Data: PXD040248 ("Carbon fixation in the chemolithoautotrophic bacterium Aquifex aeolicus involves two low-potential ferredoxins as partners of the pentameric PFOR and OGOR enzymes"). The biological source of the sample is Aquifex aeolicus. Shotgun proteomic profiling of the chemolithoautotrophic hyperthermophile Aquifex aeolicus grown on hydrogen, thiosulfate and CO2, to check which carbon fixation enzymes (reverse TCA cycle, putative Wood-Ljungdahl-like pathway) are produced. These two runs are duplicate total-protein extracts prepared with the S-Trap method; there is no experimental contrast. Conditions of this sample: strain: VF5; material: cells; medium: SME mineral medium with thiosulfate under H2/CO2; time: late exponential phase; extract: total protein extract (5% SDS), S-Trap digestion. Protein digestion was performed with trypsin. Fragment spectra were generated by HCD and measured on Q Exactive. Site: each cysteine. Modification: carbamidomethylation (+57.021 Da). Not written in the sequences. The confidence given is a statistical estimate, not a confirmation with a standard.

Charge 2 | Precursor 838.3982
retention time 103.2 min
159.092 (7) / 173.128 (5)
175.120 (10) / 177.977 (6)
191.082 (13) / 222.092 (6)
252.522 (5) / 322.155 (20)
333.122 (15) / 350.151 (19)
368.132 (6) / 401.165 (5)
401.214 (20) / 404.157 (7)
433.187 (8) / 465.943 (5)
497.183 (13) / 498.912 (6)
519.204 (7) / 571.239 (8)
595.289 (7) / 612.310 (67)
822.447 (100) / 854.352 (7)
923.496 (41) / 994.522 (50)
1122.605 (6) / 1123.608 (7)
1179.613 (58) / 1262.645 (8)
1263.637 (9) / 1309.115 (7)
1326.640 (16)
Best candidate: YWM(ox)GQATPIPNPER
Confidence: 99%
Also possible: none
Mods: oxidation on M3
Theoretical neutral mass: 1674.7824 Da
Intensity explained: 86%
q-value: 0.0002
From protein: Isocitrate dehydrogenase [NADP] (icd, O67480)
Protein's organism: Aquifex aeolicus
Neutral mass: 1674.782 Da
Cleavage: one end was not made by the enzyme
Explained peaks: Imm-W (159.092), y1 (175.120), a2 (322.155), int. M(ox)GQ (333.122), b2 (350.151), y3 (401.214), int. M(ox)GQA (404.157), b3-64 (433.187), b3 (497.183), int. WM(ox)GQ (519.204), y5-17 (595.289), y5 (612.310), y7 (822.447), b7 (854.352), y8 (923.496), y9 (994.522), y10 (1122.605), y10 iso1 (1123.608), y11 (1179.613), y12-64 (1262.645), y12 (1326.640)